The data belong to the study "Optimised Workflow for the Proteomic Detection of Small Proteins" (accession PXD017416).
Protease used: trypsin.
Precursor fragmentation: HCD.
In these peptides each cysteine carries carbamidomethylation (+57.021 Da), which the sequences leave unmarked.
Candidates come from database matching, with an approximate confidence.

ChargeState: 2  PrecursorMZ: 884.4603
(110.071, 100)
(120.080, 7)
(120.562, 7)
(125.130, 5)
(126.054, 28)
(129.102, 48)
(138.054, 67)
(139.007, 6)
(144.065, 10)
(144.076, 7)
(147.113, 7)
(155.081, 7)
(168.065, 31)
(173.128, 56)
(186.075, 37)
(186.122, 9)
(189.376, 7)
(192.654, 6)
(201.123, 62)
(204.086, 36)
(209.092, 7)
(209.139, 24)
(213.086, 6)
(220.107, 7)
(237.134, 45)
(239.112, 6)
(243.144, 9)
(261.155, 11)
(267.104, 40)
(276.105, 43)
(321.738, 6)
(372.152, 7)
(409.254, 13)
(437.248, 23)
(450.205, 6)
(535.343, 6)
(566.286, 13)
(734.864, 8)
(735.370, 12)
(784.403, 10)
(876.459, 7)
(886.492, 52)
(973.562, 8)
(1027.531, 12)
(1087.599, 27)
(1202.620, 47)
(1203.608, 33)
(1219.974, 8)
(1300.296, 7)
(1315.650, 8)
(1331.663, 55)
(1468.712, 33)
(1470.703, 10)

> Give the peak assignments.
147.11 = y1 | 261.16 = y2 | 973.56 = y9 | 1087.60 = y10 | 1202.62 = y11 | 1331.66 = y12 | 1468.71 = y13 | 734.86 = y13^2+ | 784.40 = y14^2+ | 201.12 = b2 | 437.25 = b4 | 566.29 = b5 | 129.10 = y1-H2O | 243.14 = y2-H2O | 173.13 = a2 | 409.25 = a4 | 372.15 = DNAA internal | 110.07 = imm. H | 735.37 = y13^2+ isotope

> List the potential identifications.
{"TVVHEDNAAIRGMINK": 0.99}

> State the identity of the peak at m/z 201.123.
m/z 201.123 is assigned as b2, that is, the first 2 residues (TV), charge 1+.

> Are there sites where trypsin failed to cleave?
Cleavage did not occur after R11; the total is 1.

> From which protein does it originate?
Large ribosomal subunit protein uL30 (rpmD, P19947), residues 34 to 49.